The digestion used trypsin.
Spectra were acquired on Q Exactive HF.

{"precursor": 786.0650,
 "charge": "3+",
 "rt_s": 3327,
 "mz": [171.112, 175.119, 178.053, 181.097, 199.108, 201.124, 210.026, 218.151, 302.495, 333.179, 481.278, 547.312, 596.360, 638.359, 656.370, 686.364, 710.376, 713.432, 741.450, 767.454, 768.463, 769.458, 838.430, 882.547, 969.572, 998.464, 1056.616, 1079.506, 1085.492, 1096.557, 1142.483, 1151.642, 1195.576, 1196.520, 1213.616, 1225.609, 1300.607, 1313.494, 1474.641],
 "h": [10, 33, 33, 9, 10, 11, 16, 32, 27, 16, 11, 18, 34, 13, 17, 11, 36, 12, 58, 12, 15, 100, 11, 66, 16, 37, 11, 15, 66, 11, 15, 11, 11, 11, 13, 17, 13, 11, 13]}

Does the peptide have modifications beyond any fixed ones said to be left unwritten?
The answer is yes: carbamidomethylation on C14.

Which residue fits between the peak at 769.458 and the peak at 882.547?
For a gap of 113.089, the match is leucine or isoleucine (L/I), with residue mass 113.084.

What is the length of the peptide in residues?
21 residues in total.

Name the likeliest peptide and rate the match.
1. TRPLSTLISSSQSC(+57.02)QYTLDAK [confident, 99%]

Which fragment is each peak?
{"201.124": "y2-NH3", "218.151": "y2", "333.179": "y3", "547.312": "y5", "638.359": "b6-H2O", "656.370": "b6", "710.376": "y6", "769.458": "b7", "838.430": "y7", "882.547": "b8", "969.572": "b9", "998.464": "y8", "1056.616": "b10", "1085.492": "y9", "1096.557": "b20-H2O^2", "1196.520": "y10-NH3", "1300.607": "y11", "1474.641": "y13"}

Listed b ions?
b6, b7, b8, b9 and b10.

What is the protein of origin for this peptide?
Apolipoprotein B-100 (APOB, P04114), residues 232 to 252.

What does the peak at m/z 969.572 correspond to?
m/z 969.572: b9, the first 9 residues (TRPLSTLIS), charge 1+.

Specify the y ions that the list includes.
y2, y3, y5, y6, y7, y8, y9, y11 and y13.